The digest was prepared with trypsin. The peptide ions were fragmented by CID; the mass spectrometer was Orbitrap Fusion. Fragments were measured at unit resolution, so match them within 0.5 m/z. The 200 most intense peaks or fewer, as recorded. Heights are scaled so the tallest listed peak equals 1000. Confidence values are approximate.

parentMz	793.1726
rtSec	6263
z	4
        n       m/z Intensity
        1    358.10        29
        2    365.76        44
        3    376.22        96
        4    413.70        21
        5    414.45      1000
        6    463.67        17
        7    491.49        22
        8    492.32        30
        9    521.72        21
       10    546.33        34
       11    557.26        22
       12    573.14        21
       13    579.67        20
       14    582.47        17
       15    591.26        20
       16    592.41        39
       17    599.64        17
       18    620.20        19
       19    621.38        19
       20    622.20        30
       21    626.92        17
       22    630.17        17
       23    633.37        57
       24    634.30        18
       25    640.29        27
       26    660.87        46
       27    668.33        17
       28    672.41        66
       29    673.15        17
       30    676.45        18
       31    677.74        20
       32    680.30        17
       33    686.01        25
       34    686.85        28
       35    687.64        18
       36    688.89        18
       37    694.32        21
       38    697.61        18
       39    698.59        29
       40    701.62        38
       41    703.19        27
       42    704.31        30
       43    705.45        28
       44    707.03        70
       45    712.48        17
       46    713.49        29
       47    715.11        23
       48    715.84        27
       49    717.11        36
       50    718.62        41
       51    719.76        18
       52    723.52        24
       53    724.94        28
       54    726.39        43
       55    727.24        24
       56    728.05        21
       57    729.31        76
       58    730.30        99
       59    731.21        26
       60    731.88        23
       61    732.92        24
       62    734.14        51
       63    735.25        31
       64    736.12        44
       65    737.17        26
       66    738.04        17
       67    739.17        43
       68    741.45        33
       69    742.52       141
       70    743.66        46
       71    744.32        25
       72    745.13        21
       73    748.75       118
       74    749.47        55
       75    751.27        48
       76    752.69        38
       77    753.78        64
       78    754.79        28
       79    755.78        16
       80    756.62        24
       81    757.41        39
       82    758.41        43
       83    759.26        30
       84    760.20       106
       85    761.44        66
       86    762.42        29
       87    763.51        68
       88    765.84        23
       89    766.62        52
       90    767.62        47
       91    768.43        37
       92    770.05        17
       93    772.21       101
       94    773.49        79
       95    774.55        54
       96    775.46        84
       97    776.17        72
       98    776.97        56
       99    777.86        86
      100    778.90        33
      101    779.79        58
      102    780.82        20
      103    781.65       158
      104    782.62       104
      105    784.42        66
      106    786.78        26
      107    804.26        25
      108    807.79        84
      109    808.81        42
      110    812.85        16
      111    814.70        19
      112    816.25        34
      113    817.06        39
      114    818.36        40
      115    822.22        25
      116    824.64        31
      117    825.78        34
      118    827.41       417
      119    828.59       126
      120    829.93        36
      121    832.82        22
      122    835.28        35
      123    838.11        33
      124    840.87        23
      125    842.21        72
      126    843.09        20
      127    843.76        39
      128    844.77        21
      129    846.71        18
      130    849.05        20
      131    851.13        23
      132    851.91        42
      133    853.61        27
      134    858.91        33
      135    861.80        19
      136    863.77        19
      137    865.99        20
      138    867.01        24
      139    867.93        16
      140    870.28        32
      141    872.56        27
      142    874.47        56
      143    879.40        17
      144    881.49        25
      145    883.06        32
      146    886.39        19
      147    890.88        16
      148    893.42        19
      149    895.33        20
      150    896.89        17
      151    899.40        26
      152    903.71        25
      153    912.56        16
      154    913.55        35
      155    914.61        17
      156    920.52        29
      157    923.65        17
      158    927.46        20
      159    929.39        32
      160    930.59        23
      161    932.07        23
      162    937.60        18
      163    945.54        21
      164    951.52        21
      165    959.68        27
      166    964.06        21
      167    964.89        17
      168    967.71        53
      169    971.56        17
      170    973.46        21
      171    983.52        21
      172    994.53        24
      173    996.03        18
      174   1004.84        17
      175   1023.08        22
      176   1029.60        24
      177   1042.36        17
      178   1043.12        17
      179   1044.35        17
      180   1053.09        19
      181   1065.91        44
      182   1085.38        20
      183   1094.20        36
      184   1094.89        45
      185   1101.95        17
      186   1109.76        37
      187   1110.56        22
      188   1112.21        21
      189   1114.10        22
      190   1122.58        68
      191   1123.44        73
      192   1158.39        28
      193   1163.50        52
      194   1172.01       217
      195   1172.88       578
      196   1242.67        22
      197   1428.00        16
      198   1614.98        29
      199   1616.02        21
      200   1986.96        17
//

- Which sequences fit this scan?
  (tmt)-QPSGDSGLAAETSAISQDLEGVPPSK(ac)K(tmt) (confidence 0.99)

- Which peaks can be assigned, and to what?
  376.22 y1 +K(tmt), 546.33 y2 +K(ac), 633.37 y3 +S, 730.30 y4 +P, 827.41 y5 +P, 414.45 y5++, 983.52 y7 +GV, 1242.67 b11, 807.79 b15++, 1172.01 b22++, 742.52 b14-H2O++, 634.30 y3 M+1, 731.21 y4 M+1, 828.59 y5 M+1

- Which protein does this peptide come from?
  B-cell CLL/lymphoma 7 protein family member A (BCL7A, Q4VC05), residues 171 to 197.

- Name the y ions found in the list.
  y1, y2, y3, y4, y5 and y7.

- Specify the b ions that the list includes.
  b11, b15 and b22.